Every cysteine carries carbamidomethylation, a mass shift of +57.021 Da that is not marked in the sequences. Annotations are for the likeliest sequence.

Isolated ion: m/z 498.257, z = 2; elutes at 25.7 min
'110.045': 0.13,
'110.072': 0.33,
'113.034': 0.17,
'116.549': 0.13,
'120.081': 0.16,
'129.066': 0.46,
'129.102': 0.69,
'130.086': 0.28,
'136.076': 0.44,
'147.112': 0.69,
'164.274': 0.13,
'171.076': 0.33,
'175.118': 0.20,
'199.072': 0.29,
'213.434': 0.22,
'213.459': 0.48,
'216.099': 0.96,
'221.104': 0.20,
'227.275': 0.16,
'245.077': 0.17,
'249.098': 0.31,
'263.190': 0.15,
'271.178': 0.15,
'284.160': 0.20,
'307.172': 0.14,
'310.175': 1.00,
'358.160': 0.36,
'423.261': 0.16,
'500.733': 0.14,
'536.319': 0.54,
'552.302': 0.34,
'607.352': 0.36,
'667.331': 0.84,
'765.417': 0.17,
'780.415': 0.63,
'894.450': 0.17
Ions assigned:
129.102: y1-H2O
130.086: y1-NH3
136.076: immonium Y
147.112: y1
199.072: b2-NH3
216.099: b2
245.077: internal-DE
310.175: y2
358.160: internal-IDE
423.261: y3
552.302: y4
667.331: y5
780.415: y6
894.450: y7
Peptide: TNIDEIYK - 99%
Modified residues: none; Molecular formula: C44H70N10O16; Bond coverage: 7 of 7; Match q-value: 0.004; Protein's organism: Homo sapiens; Precursor neutral mass: 994.499 Da; Stretches of unproven order: none

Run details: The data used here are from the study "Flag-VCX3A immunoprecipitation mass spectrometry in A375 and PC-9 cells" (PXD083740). organism=Homo sapiens. Experimental condition: material: nuclear extract; genotype: doxycycline-inducible 3xFlag-VCX3A; extract: anti-Flag immunoprecipitate. Protease: trypsin. Which instrument and fragmentation? Q Exactive HF and HCD.